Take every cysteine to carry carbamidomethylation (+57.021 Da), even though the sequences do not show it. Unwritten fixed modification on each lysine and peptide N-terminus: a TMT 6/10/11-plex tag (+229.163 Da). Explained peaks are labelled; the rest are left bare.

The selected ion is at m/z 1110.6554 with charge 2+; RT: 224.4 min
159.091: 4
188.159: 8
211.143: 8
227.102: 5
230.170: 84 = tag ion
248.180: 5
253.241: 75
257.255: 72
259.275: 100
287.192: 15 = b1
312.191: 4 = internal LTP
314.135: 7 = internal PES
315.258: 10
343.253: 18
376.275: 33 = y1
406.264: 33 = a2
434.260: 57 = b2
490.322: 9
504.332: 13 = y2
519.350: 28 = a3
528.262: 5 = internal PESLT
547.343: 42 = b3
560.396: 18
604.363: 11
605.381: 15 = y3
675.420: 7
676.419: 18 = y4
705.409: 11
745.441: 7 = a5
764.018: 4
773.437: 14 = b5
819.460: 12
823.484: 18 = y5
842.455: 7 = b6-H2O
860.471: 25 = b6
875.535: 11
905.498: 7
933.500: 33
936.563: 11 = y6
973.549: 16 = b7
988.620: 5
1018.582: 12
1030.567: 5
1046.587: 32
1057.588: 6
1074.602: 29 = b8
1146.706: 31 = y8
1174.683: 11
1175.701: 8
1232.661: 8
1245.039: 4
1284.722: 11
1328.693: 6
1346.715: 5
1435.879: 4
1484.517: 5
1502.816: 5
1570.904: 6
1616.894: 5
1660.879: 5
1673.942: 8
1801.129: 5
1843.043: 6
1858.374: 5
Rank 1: GFLPESLTPLLFATQK [almost certain, 99%]
Modified residues: only the fixed ones | Matched intensity: 46% | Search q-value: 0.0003 | From protein: Electron transfer flavoprotein subunit alpha (MGAL_10B018844, A0A8B6GN87)
Probably co-isolated: IFNTNNLWISLDAIK (2+), giving b2 490.32, y3 560.40, b3 604.36, y4 675.42, b4 705.41, b5 819.46, y6 875.54, b6 933.50, y7 988.62, b7 1046.59, b8 1232.66, b12 1660.88

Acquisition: Taxonomy: Mytilus galloprovincialis. Sample details: run type: fraction series; material: gills; mixed conditions: control, solvent control (acetone) and TDCPP 10 µg/L at 7 and 28 days; extract: high pH reversed-phase peptide fraction; fraction: fraction 8. Enzyme used for proteolysis: trypsin. Tandem mass spectra were obtained on LTQ Orbitrap Elite.